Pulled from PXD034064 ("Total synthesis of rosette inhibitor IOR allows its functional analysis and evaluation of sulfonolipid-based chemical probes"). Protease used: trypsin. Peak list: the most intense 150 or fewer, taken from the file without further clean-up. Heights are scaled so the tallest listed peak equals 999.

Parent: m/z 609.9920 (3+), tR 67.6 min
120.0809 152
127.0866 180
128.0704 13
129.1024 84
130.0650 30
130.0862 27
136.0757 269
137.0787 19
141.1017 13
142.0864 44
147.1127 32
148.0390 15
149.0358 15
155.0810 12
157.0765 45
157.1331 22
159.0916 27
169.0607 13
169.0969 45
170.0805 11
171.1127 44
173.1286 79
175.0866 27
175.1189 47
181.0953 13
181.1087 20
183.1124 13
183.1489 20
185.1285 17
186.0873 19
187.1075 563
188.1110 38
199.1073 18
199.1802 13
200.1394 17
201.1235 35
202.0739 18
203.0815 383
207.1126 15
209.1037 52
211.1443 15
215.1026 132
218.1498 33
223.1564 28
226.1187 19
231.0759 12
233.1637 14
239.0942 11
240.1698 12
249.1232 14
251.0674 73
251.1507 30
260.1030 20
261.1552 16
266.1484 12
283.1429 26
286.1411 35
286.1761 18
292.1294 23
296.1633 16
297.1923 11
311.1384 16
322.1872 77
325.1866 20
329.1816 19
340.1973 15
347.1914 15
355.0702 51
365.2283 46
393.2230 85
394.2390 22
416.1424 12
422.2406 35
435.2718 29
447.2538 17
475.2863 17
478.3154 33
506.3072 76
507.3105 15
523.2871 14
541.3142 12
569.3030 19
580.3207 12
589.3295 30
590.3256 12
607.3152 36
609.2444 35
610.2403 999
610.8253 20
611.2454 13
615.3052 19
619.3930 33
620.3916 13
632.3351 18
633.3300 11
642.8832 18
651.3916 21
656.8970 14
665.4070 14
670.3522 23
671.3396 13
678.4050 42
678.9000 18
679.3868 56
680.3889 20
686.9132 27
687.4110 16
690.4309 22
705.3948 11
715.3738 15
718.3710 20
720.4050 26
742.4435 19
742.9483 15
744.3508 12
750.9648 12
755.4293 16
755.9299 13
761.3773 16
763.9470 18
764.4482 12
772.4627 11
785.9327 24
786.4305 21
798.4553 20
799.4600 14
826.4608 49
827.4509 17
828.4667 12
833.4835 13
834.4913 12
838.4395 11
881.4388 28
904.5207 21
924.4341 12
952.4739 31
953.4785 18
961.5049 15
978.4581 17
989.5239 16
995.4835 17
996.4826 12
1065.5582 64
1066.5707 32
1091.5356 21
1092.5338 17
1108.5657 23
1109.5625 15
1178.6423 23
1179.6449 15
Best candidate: unidentified